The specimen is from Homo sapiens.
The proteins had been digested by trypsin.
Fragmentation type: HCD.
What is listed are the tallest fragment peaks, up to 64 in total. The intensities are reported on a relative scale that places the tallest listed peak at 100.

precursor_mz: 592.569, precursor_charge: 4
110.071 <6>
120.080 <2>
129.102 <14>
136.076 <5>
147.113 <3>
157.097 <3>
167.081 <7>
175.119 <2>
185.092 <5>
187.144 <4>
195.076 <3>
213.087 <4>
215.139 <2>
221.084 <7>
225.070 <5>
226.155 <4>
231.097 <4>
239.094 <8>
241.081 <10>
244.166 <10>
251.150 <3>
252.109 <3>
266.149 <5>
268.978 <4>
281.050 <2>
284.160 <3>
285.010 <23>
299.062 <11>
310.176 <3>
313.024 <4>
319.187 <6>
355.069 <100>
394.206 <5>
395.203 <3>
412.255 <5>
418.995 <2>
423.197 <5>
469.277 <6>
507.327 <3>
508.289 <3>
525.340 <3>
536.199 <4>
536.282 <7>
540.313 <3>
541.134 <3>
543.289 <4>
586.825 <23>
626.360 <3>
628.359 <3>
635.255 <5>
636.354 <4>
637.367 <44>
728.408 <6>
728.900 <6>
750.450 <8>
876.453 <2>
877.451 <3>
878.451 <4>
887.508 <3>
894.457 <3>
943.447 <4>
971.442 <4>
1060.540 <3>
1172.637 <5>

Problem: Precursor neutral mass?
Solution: The calculation (m/z − 1.00728) × 4 returns 2366.247 Da.

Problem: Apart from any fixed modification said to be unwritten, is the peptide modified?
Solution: No, none to report.

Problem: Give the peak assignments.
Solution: 110.07 imm H | 129.10 y1-H2O | 147.11 y1 | 226.16 y2-H2O | 231.10 a2 | 241.08 b2-H2O | 244.17 y2 | 266.15 int PAP | 284.16 int PSV | 319.19 y7(2+) | 394.21 int PAGPA | 412.26 y4 | 423.20 int PSTH | 469.28 y5 | 525.34 int PSVKL | 536.28 int PSTHL | 540.31 y6 | 586.83 y12(2+) | 628.36 y19(3+) | 636.35 y13(2+) | 637.37 y7 | 728.41 y15(2+) | 750.45 y8 | 887.51 y9 | 894.46 b8-H2O | 1172.64 y12

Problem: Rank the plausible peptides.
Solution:
* EEEPSVKLPSVPSTHLPAGPAPK - 0.99

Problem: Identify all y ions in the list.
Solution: y1, y2, y4, y5, y6, y7, y8, y9, y12, y13, y15 and y19.

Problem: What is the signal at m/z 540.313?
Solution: The identity of the m/z 540.313 peak is y6: the last 6 residues (AGPAPK), charge 1+.

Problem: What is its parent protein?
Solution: Charged multivesicular body protein 4a (CHMP4A, Q9BY43), residues 184 to 206.